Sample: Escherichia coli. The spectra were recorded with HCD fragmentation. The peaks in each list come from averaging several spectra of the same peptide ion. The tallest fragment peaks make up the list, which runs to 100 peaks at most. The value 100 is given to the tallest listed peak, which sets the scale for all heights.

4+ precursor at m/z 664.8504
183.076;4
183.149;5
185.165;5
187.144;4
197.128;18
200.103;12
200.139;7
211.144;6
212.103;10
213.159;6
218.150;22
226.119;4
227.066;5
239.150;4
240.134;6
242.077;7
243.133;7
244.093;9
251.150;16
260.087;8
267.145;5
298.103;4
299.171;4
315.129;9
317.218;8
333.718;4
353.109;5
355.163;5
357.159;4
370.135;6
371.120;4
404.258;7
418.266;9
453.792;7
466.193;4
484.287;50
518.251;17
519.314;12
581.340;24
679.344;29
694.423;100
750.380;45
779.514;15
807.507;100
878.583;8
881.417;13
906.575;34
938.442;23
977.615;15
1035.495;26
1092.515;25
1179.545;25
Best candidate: VRIDPIIVAQDGSLSGPGMAC[Carbamidomethyl]TTVAK
Conf.: high, 99%
Formula: C113H194N32O37S2
Backbone bonds with an ion: 17 of 25
Protein match: Endolytic peptidoglycan transglycosylase RlpA (rlpA, P10100)
Organism: Escherichia coli
Ions assigned: 218.150 -> y2; 317.218 -> y3; 418.266 -> y4; 519.314 -> y5; 679.344 -> y6; 750.380 -> y7; 881.417 -> y8; 938.442 -> y9; 1035.495 -> y10; 518.251 -> y10++; 1092.515 -> y11; 1179.545 -> y12; 484.287 -> b4; 581.340 -> b5; 694.423 -> b6; 807.507 -> b7; 404.258 -> b7++; 906.575 -> b8; 453.792 -> b8++; 977.615 -> b9; 200.139 -> y2-H2O; 239.150 -> b2-NH3; 779.514 -> a7; 878.583 -> a8; 183.149 -> int PI-CO; 185.165 -> int IV-CO; 200.103 -> int AQ; 211.144 -> int PI; 212.103 -> int GPG; 213.159 -> int IV; 242.077 -> int DGS-H2O; 244.093 -> int QD; 260.087 -> int DGS; 299.171 -> int VAQ; 315.129 -> int AQD; 357.159 -> int PGMA